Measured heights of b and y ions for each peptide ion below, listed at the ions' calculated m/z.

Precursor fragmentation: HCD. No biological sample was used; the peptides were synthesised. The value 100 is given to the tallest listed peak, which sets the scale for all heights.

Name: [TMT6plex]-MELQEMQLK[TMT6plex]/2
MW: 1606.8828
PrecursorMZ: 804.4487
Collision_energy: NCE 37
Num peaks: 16
361.211 42 b1+
376.276 72 y1+
489.360 39 y2+
490.253 100 b2+
603.337 44 b3+
617.418 26 y3+
731.396 47 b4+
748.459 36 y4+
860.439 70 b5+
877.501 26 y5+
991.479 31 b6+
1005.560 19 y6+
1118.644 16 y7+
1119.538 36 b7+
1232.622 14 b8+
1247.687 13 y8+

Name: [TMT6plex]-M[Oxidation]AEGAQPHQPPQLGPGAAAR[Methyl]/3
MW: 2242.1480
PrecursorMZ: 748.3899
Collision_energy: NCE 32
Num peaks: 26
189.135 3 y1+
377.206 1 b1+
476.272 11 y10++
524.799 100 y11++
534.261 32 b8++
556.320 6 y6+
577.285 3 b3+
588.828 2 y12++
598.290 60 b9++
613.342 12 y7+
634.307 2 b4+
646.816 3 b10++
705.344 5 b5+
705.884 6 y14++
726.426 6 y8+
759.372 2 b12++
815.914 2 b13++
833.402 29 b6+
844.425 1 b14++
854.484 2 y9+
951.537 13 y10+
1048.590 72 y11+
1067.514 6 b8+
1176.648 5 y12+
1195.573 8 b9+
1313.707 1 y13+

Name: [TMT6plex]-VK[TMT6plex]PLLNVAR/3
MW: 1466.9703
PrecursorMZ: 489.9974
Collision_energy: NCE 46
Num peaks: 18
175.119 100 y1+
246.156 10 y2+
329.239 34 b1+
343.752 51 b2++
345.224 9 y3+
392.278 8 b3++
448.820 90 b4++
459.267 16 y4+
505.362 42 b5++
562.384 48 b6++
570.377 11 y8++
572.352 19 y5+
685.436 11 y6+
686.497 10 b2+
782.488 73 y7+
896.633 7 b4+
1009.717 3 b5+
1123.760 4 b6+

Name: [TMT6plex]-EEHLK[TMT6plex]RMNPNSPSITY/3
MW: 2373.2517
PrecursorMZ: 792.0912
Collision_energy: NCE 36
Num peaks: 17
182.081 81 y1+
283.129 100 y2+
359.213 22 b1+
488.255 30 b2+
548.332 12 b5++
580.298 6 y5+
625.314 25 b3+
626.382 12 b6++
691.903 9 b7++
738.398 10 b4+
748.924 43 b8++
854.472 54 b10++
875.480 16 y13++
897.988 34 b11++
946.514 12 b12++
990.030 96 b13++
1046.572 18 b14++

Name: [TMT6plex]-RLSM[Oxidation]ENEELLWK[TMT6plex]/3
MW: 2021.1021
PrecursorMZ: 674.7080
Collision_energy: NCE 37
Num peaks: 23
193.639 2 b1++
281.681 2 y2++
293.697 2 b3++
338.223 1 y3++
376.276 55 y1+
386.271 2 b1+
431.736 3 b5++
488.758 5 b6++
553.279 13 b7++
562.355 100 y2+
617.800 38 b8++
674.342 14 b9++
675.439 46 y3+
730.884 3 b10++
788.523 18 y4+
917.566 7 y5+
976.508 1 b6+
1046.608 2 y6+
1105.551 2 b7+
1160.651 1 y7+
1234.594 6 b8+
1347.678 3 b9+
1460.762 1 b10+

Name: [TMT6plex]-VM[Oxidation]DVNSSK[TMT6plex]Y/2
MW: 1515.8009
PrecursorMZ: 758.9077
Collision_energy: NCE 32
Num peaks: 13
329.239 62 b1+
476.274 7 b2+
539.339 22 y2+
591.301 47 b3+
626.371 42 y3+
668.371 23 b8++
690.369 10 b4+
713.403 33 y4+
804.412 11 b5+
827.446 61 y5+
926.514 100 y6+
1041.541 31 y7+
1188.577 16 y8+

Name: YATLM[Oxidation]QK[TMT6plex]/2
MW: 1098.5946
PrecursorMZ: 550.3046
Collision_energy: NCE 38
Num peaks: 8
235.108 52 b2+
336.155 39 b3+
376.276 81 y1+
382.731 11 y4++
504.334 100 y2+
651.370 69 y3+
764.454 11 y4+
865.501 7 y5+

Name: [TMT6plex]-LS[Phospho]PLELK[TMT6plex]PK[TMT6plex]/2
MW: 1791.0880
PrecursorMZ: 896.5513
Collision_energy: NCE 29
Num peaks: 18
343.254 31 b1+
376.276 13 y1+
472.339 6 y4++
473.328 93 y2+
510.253 51 b2+
536.860 2 y5++
641.929 37 y7++
660.391 16 b7++
720.389 6 b4+
725.428 3 y8++
830.586 23 y3+
849.432 19 b5+
943.670 27 y4+
962.516 7 b6+
1072.713 12 y5+
1185.797 3 y6+
1282.850 100 y7+
1319.774 12 b7+

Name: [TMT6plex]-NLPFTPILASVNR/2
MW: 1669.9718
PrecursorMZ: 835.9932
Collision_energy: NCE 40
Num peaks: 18
175.119 16 y1+
289.162 3 y2+
344.213 100 b1+
388.230 2 y3+
457.297 31 b2+
475.262 4 y4+
546.299 5 y5+
554.350 3 b3+
659.383 4 y6+
701.418 8 b4+
772.468 1 y7+
802.466 11 b5+
869.520 12 y8+
970.568 3 y9+
1012.603 3 b7+
1117.636 3 y10+
1214.689 17 y11+
1327.773 2 y12+